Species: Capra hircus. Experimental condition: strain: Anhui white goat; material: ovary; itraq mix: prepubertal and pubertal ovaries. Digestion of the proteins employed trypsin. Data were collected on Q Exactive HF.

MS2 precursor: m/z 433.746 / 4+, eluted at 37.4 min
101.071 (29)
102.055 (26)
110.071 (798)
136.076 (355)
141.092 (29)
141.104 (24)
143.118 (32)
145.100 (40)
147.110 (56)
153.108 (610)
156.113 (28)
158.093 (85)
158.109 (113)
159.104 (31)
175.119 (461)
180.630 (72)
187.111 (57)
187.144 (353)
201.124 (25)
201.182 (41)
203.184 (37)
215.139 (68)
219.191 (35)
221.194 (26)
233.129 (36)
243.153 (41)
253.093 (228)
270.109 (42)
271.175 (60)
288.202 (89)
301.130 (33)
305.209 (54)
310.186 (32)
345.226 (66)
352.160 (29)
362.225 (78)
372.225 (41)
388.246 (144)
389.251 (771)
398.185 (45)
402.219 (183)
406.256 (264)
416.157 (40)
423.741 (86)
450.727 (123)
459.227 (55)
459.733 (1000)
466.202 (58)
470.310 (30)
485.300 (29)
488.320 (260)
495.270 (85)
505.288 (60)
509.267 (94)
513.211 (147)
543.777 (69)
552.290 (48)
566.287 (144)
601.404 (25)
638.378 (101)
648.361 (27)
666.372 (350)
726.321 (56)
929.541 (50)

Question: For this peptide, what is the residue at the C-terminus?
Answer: Arginine (R)

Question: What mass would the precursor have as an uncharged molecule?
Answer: Taking the proton mass 1.00728 off the m/z and then multiplying by 4 gives 1730.955 Da.

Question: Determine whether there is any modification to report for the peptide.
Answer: Yes. On the peptide: an iTRAQ 8-plex tag on the N-terminus.

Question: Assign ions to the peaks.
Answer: 175.119 y1 +R; 288.202 y2 +I; 389.251 y3 +T; 488.320 y4 +V; 601.404 y5 +I; 929.541 y8 +DVN; 406.256 b1 +[iTRAQ8plex]-T; 666.372 b3 +PY; 402.219 b4^2 +H; 459.733 b5^2 +D; 509.267 b6^2 +V; 566.287 b7^2 +N; 158.093 y1-NH3; 271.175 y2-NH3; 372.225 y3-NH3; 470.310 y4-H2O; 485.300 b2-H2O; 648.361 b3-H2O; 450.727 b5-H2O^2; 638.378 a3; 187.144 internal-TI-CO; 201.124 internal-VT; 215.139 internal-TI; 253.093 internal-HD; 301.130 internal-YH; 352.160 internal-HDV; 416.157 internal-YHD; 466.202 internal-HDVN; 513.211 internal-PYHD; 726.321 internal-PYHDVN; 110.071 immonium H; 136.076 immonium Y; 305.209 tag ion

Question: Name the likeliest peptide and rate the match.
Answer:
* [iTRAQ8plex]-TPYHDVNIVTIR | 0.99

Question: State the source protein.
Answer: Isocitrate dehydrogenase [NAD] subunit, mitochondrial (IDH3A, A0A8C2QX64), residues 163 to 174.

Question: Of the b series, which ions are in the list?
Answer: b1, b3, b4, b5, b6 and b7.